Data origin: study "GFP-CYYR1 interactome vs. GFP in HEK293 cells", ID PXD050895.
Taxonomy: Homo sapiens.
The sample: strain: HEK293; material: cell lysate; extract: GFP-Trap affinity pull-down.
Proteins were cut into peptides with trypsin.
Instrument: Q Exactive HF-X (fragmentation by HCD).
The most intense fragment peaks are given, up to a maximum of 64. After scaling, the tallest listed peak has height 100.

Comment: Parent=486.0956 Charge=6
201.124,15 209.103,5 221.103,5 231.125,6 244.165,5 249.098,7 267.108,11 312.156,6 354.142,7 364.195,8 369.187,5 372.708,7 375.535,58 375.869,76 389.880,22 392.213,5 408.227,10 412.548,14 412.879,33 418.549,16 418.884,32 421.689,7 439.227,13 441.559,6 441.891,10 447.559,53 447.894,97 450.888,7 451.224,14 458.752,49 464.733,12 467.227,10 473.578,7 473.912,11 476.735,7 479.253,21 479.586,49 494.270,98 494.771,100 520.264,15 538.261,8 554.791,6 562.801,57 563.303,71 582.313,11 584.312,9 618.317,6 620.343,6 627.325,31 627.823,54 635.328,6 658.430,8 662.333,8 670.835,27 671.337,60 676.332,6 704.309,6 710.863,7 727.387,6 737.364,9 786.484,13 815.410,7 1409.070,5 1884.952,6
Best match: REERPENKKPVKPHSSFKPDNHVR - 0.60
Ion assignments: {"737.364": "y6+", "369.187": "y6++", "662.333": "y11++", "441.891": "y11+++", "710.863": "y12++ +P", "582.313": "y15+++ +PVK", "520.264": "b8++", "584.312": "b9++ +K", "389.880": "b9+++"}